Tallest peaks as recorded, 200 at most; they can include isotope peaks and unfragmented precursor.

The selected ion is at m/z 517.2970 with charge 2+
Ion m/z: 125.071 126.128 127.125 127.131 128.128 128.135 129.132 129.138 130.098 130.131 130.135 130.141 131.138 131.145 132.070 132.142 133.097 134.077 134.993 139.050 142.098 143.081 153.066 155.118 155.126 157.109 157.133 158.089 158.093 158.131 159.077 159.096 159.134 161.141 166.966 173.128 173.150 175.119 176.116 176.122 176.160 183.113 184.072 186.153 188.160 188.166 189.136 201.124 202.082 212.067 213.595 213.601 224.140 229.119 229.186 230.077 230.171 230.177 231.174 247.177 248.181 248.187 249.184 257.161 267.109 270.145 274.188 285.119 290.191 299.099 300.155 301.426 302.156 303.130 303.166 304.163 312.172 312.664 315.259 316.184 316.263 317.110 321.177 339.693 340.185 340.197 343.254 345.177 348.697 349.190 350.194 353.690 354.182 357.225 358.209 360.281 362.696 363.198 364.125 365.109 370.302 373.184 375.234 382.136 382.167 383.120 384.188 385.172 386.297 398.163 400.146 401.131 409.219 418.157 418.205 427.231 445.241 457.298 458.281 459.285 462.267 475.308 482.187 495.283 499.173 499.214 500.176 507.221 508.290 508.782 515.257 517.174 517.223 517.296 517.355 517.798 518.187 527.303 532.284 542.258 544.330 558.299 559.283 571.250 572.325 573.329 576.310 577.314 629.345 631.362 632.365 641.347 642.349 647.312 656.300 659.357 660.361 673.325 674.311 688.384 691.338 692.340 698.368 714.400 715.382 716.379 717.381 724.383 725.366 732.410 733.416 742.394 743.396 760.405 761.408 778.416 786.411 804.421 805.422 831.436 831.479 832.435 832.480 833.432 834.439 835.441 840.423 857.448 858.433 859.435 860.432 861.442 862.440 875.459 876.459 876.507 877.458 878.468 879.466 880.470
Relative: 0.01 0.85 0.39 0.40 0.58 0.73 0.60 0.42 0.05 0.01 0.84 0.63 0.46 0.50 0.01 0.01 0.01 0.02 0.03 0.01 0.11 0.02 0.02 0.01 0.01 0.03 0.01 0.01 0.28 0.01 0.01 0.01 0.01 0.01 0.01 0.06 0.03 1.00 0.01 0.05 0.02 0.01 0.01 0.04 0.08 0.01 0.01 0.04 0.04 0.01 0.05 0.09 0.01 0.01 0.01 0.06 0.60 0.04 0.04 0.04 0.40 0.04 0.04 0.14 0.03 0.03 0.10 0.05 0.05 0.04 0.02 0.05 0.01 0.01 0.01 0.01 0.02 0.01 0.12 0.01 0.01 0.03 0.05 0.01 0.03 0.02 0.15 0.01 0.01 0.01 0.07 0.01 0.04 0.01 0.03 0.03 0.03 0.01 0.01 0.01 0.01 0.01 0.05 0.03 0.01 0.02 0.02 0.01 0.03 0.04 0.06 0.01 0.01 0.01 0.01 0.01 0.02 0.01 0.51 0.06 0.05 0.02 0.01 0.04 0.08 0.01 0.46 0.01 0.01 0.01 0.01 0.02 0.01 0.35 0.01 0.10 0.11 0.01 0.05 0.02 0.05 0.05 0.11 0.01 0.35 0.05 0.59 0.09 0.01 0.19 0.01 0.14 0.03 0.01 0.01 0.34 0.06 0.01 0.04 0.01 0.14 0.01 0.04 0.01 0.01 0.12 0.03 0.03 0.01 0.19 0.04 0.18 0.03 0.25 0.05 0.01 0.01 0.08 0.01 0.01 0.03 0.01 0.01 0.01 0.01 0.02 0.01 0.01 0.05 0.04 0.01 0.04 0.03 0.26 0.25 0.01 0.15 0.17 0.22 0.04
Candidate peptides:
- [TMT6plex]-LDNSTVR (confidence 99%)
Modified residues: a TMT 6/10/11-plex tag on the N-terminus
Calculated mass: 1032.5767 Da
Precursor error: +2.7 ppm
Share of listed intensity explained: 74%
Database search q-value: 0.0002
Protein match: Liprin-alpha-2 (Ppfia2, Q8BSS9)
Residues: 1247-1253
Observed mass: 1032.579 Da
Interpreted peaks: 175.119 y1, 126.128 reporter, 130.135 reporter, 128.135 reporter, 130.141 reporter, 129.132 reporter, 230.171 cleaved tag, 576.310 y5, 128.128 reporter, 458.281 b2, 131.145 reporter, 131.138 reporter, 129.138 reporter, 127.131 reporter, 127.125 reporter, 517.296 p(2+), 572.325 b3, 659.357 b4, 158.093 y1-NH3, 760.405 b5, 732.410 a5, 631.362 a4, 742.394 b5-H2O, 343.254 b1, 641.347 b4-H2O, 257.161 y2-NH3, 691.338 y6, 315.259 a1, 559.283 y5-NH3, 517.798 p(2+)+i, 274.188 y2, 577.314 y5+i, 173.128 internal-TV-CO, 660.361 b4+i, 459.285 b2+i, 230.077 internal-DN, 761.408 b5+i, 285.119 internal-NST-H2O, 462.267 y4, 558.299 y5-H2O, 375.234 y3, 176.122 y1+i, 544.330 a3, 573.329 b3+i, 299.099 internal-DNS-H2O, 201.124 internal-TV, 674.311 y6-NH3, 202.082 internal-NS, 733.416 a5+i, 231.174 cleaved tag+i, 743.396 b5-H2O+i, 157.109 y1-H2O, 358.209 y3-NH3, 642.349 b4-H2O+i, 317.110 internal-DNS, 445.241 y4-NH3, 357.225 y3-H2O, 303.130 internal-NST, 632.365 a4+i, 692.340 y6+i, 508.290 p-H2O(2+), 418.157 internal-DNST, 183.113 internal-TV-H2O, 184.072 internal-NS-H2O, 508.782 p-NH3(2+), 159.096 y1-NH3+i, 132.142 reporter+i, 130.131 reporter, 673.325 y6-H2O, 316.263 a1+i

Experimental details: The sample analysed here came from Mus musculus. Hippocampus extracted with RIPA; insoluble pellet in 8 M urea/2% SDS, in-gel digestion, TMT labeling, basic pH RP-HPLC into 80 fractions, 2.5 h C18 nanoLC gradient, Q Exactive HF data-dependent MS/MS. Experimental condition: run type: fraction series; material: hippocampus; time: 12 months of age; extract: RIPA-insoluble fraction (8 M urea, 2% SDS); tmt mix: wild type and N40K transgenic; fraction: 35. Protease for the digest: trypsin. Instrument: Q Exactive HF, HCD.